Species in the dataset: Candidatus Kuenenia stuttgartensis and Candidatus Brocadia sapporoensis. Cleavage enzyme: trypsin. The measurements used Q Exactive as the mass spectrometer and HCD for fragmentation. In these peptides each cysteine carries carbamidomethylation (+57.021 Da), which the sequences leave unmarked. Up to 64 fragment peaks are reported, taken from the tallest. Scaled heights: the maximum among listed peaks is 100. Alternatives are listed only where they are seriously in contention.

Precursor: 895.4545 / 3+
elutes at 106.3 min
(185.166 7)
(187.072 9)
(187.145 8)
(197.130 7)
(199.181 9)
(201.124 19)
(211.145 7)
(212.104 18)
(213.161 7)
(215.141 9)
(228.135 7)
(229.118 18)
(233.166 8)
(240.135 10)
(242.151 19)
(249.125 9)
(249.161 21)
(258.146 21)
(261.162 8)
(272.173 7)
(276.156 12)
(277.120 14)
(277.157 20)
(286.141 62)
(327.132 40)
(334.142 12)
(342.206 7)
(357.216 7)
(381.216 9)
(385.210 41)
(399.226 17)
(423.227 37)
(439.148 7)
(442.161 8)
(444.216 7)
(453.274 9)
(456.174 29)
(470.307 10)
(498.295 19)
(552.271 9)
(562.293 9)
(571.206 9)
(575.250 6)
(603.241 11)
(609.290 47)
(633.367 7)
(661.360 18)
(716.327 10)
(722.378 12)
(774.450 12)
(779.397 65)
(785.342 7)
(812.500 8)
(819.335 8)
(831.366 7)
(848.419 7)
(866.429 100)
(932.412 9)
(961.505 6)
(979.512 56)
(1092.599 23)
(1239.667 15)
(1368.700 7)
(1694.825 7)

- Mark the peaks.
  276.156 is y2, 423.227 is y3, 552.271 is y4, 609.290 is y5, 722.378 is y6, 779.397 is y7, 866.429 is y8, 979.512 is y9, 1092.599 is y10, 1239.667 is y11, 1368.700 is y12, 1694.825 is y15, 286.141 is b3, 385.210 is b4, 498.295 is b5, 661.360 is b6, 774.450 is b7, 848.419 is y8-H2O, 961.505 is y9-H2O, 258.146 is a3, 357.216 is a4, 633.367 is a6, 185.166 is int(VL-CO), 187.072 is int(GE), 187.145 is int(LT-CO), 197.130 is int(LT-H2O), 201.124 is int(LS), 212.104 is int(PN), 213.161 is int(VL), 215.141 is int(LT), 228.135 is int(GLG), 229.118 is int(VE), 233.166 is int(FL-CO), 249.125 is int(EF-CO), 249.161 is int(LY-CO), 261.162 is int(FL), 277.120 is int(EF), 277.157 is int(LY), 327.132 is int(DPN), 334.142 is int(GEF), 342.206 is int(EVL), 442.161 is int(DPND), 456.174 is int(PNDE), 603.241 is int(PNDEF), 716.327 is int(PNDEFL)

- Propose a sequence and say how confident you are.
  GVEVLYLTDPNDEFLLSGLGEFEK
Match probability: 99%

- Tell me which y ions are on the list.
  y2, y3, y4, y5, y6, y7, y8, y9, y10, y11, y12 and y15.